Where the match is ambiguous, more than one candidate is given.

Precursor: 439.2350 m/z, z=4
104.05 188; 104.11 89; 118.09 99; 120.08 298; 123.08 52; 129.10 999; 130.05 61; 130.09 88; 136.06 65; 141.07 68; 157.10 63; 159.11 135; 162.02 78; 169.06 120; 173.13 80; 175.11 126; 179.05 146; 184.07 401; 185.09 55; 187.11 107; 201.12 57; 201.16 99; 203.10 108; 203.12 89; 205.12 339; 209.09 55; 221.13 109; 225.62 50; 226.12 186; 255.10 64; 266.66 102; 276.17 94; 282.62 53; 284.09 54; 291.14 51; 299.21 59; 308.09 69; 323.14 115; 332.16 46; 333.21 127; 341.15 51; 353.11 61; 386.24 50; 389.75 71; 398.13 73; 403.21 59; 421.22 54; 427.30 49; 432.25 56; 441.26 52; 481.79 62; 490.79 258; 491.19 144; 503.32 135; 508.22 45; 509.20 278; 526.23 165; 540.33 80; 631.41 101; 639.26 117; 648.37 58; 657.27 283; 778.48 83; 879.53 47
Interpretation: EGDNKMVTTFKGIKSV
Est. probability: 99%
Elemental formula: C76H128N20O25S
Monoisotopic mass: 1752.9080 Da
Share of listed intensity explained: 37%
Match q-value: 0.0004
Source protein: Fatty acid-binding protein, liver (Fabp1, P12710)
Location: 86-101
Species: Mus musculus
Measured neutral mass: 1752.911 Da
Annotation:
y1 118.09
y2 205.12
y3 333.21
y5 503.32
y6 631.41
y7 778.48
y7^2 389.75
y8 879.53
y9^2 490.79
y10^2 540.33
y2-18 187.11
y9-18^2 481.79
b2-18 169.06
b3-18 284.09
b4-18 398.13
b5-18 526.23
b6-18 657.27
int(KGI) 299.21
int(GIKS) 386.24
int(KGIK) 427.30
M immonium 104.05
F immonium 120.08

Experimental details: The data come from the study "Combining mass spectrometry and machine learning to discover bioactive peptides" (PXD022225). The sample was obtained from Mus musculus. Which protease was used? None; the peptides were measured undigested. Fragmentation: HCD.